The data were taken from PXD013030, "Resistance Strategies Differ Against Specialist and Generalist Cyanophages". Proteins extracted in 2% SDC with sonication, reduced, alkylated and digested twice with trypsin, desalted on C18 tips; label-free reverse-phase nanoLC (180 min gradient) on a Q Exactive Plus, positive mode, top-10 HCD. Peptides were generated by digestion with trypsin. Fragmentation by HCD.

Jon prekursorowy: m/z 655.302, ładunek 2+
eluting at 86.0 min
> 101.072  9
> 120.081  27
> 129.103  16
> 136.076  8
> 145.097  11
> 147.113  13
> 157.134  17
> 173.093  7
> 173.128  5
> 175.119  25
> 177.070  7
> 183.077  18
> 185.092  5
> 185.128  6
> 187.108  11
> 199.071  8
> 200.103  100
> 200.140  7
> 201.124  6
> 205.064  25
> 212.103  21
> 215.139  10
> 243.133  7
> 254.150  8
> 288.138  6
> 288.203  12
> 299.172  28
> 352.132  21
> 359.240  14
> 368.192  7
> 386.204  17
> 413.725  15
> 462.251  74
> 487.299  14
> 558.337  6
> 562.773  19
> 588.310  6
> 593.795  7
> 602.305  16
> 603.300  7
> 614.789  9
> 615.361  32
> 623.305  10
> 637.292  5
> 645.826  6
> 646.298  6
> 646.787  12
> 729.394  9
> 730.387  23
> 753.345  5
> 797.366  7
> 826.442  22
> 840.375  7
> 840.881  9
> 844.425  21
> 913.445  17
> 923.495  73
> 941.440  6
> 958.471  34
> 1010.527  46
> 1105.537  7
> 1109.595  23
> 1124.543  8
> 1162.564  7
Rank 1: M[Oxidation]GFNNDGAQALR, probability 99%
Formula: C53H84N18O19S | Calculated mass: 1308.5881 Da | Neutral mass: 1308.589 Da | Residues whose order the peaks leave open: none
Interpreted peaks: 101.072 is imm. Q, 120.081 is imm. F, 175.119 is y1, 177.070 is a2, 205.064 is b2, 288.203 is y2, 352.132 is b3, 359.240 is y3, 487.299 is y4, 558.337 is y5, 615.361 is y6, 623.305 is precursor-CH4SO²⁺, 646.298 is precursor-H2O²⁺, 646.787 is precursor-NH3²⁺, 730.387 is y7, 844.425 is y8, 941.440 is y9-NH3, 958.471 is y9, 1105.537 is y10, 1162.564 is y11
Likely also present: AQVSPPPLESQR, 2+, precursor 654.85. Ions: 200.103 is b2, 299.172 is b3, 386.204 is b4, 729.394 is y6, 826.442 is y7, 923.495 is y8, 1010.527 is y9, 1109.595 is y10